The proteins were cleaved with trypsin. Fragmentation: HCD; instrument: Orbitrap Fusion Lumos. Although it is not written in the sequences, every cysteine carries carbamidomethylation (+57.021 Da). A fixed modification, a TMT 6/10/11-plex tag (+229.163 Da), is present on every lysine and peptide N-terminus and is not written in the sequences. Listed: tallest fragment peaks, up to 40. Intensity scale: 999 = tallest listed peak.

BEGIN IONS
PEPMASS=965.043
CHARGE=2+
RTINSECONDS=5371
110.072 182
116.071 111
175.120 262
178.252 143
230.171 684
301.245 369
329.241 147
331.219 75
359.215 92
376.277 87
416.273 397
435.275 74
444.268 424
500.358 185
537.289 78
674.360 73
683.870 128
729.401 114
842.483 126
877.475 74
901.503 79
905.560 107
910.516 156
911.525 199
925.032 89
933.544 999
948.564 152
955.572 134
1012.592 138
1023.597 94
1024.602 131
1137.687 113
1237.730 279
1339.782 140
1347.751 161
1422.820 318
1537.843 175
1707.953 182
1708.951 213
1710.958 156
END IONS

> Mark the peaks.
y1+ +R (175.120); y4+ +ILV (500.358); y8+ (910.516); y9+ +L (1023.597); y11+ +TL (1237.730); b1+ +V (329.241); b2+ +D (444.268); b5-CH4SO+ (729.401); b6-CH4SO+ (842.483); b7-CH4SO+ (955.572); b8-CH4SO+ (1012.592); a1+ (301.245); a2+ (416.273); imm(H) (110.072); tag ion (230.171)

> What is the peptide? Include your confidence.
VDM(ox)TTLLGHSEILVR - 0.99

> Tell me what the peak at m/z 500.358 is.
The ion y4+ gives the peak at m/z 500.358; it corresponds to the last 4 residues (ILVR), charge 1+.

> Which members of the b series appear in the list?
b1 and b2.

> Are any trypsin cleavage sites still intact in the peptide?
Missed cleavages: none.